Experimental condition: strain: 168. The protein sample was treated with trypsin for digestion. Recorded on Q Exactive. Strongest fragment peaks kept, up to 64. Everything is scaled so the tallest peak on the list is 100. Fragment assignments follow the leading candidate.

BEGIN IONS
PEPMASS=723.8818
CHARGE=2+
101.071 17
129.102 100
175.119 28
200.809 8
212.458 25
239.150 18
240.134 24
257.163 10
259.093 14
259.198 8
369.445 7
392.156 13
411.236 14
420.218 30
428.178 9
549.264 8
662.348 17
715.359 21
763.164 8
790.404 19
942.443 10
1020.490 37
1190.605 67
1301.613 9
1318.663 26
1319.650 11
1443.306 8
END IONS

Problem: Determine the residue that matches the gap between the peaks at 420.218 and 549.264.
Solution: The observed gap, 129.046, agrees with the residue mass of glutamate (E), 129.043.

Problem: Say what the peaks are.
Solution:
175.119 → y1 +R
420.218 → y4 +SSA
549.264 → y5 +E
662.348 → y6 +L
790.404 → y7 +Q
1020.490 → y9 +TE
1190.605 → y11 +GL
1318.663 → y12 +Q
257.163 → b2 +KQ
239.150 → b2-H2O
240.134 → b2-NH3
715.359 → precursor-NH3^2+
101.071 → Q immonium

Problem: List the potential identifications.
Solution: KQGLTEQLESSAR - 0.99